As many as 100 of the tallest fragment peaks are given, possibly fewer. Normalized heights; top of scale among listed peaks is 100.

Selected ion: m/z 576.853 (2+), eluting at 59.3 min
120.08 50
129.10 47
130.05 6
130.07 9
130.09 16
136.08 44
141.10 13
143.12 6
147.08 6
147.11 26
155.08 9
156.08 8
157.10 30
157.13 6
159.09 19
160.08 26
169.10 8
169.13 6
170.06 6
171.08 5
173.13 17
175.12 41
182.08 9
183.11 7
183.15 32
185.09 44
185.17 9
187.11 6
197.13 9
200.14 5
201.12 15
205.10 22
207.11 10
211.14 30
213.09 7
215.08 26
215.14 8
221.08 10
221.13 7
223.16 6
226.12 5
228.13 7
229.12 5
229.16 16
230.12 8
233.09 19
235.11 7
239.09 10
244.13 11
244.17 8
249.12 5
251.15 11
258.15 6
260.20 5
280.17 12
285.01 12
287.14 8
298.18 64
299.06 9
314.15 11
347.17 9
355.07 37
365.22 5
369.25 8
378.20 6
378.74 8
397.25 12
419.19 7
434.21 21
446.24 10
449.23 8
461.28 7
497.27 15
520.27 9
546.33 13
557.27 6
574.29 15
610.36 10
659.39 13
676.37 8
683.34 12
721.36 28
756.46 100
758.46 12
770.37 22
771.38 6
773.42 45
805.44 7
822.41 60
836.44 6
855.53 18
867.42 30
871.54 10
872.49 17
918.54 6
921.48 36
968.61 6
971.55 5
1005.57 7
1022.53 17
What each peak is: 129.10 [y1-H2O] | 130.09 [y1-NH3] | 147.11 [y1] | 157.10 [a2] | 185.09 [b2] | 260.20 [y2] | 280.17 [b3-H2O] | 287.14 [internal-SAQ] | 298.18 [b3] | 369.25 [a4] | 378.74 [y7^2] | 397.25 [b4] | 497.27 [internal-PISAQ] | 546.33 [y5] | 610.36 [internal-PISAQL] | 756.46 [y7] | 855.53 [y8] | 968.61 [y9]
Assignment: SPIVPISAQLK
Certainty: almost certain
Modifications: none
Formula: C53H93N13O15
Bond coverage: 6 of 10
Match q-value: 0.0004
Observed mass: 1151.691 Da
Order not fixed by the main ion series: S1-P2, P5-I6, S7-Q9
Probably mixed in: MTVTFQVGDR (2+), giving 175.12 [y1] | 233.09 [b2] | 347.17 [y3] | 574.29 [y5] | 721.36 [y6] | 822.41 [y7] | 921.48 [y8] | 1022.53 [y9]

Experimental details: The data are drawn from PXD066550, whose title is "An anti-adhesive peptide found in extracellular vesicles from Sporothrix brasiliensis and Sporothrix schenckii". The sample analysed here came from Sporothrix sp. Enzyme: trypsin. Instrument: Orbitrap Exploris 480, HCD.